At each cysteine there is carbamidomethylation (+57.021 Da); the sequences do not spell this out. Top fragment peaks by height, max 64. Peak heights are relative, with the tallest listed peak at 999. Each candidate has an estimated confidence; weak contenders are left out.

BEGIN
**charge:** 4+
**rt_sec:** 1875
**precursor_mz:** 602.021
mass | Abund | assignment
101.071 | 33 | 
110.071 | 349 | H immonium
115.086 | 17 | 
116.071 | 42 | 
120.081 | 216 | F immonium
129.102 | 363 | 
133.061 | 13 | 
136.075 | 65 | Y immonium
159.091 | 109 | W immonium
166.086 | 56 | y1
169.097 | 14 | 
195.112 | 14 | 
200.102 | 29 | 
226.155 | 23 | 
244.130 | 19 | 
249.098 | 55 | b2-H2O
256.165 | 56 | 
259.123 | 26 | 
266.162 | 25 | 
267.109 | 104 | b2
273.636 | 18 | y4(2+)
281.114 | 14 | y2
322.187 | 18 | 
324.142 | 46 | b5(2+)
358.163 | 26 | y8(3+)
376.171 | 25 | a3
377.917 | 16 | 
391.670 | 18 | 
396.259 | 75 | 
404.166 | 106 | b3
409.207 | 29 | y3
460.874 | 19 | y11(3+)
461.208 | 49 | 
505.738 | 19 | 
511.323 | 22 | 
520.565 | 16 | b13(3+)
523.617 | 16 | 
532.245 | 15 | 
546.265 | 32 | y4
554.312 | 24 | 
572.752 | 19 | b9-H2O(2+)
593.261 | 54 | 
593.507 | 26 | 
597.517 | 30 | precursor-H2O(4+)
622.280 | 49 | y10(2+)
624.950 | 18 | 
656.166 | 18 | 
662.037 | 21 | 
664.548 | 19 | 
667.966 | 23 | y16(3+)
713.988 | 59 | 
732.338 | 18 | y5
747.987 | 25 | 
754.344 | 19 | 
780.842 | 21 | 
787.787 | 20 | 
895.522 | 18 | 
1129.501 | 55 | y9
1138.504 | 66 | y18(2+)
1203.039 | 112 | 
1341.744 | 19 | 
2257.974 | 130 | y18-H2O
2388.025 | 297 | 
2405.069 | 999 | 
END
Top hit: (+42.01)-SHHWGYSKHNGPENWHKDF, probability 99%
Mods: acetylation on the N-terminus
Formula: C110H141N33O30
Calculated mass: 2404.0522 Da
Matched intensity: 38%
Bond coverage: 14 of 18
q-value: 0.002
Observed mass: 2404.055 Da

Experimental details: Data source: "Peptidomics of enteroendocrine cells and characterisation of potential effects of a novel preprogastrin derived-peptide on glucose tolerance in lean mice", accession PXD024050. Taxonomy: Mus musculus. The analysis was done without digesting the sample with a protease. MS used: Q Exactive.